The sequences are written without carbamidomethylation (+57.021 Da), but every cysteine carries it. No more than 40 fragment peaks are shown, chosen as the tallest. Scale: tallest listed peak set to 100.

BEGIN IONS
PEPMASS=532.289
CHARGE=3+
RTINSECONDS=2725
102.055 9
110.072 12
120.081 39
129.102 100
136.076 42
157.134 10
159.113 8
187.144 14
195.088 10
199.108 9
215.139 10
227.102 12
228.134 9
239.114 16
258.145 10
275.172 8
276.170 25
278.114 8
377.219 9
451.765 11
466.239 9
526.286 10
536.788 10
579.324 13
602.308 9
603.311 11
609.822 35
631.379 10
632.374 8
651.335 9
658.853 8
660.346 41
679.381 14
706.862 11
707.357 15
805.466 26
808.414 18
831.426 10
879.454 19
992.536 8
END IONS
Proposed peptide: FKTPELAEEFKQK
Match confidence: 99%
Modifications: none; Chemical formula: C74H115N17O22; Bond coverage: 7 of 12; Precursor neutral mass: 1593.845 Da; Order not shown by the fragments: F1-K2, P4-E5, E9-K11, Q12-K13
Marked peaks: y2 at 275.17, y5 at 679.38, y6 at 808.41, y7 at 879.45, y8 at 992.54, y10++ at 609.82, y11++ at 660.35, b2 at 276.17, b3 at 377.22, b5 at 603.31, y1-H2O at 129.10, y2-NH3 at 258.15, y11-H2O++ at 651.34, p-H2O+++ at 526.29, imm E at 102.06, imm F at 120.08

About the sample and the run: Source species: Homo sapiens. Sample conditions: extract: whole proteome; method: triplex SILAC (light/medium/heavy), basic reversed-phase fractionation, Q Exactive; silac mix: light lenalidomide 1 uM, medium lenalidomide 10 uM, heavy DMSO; fraction: 04. Fragmentation method: HCD.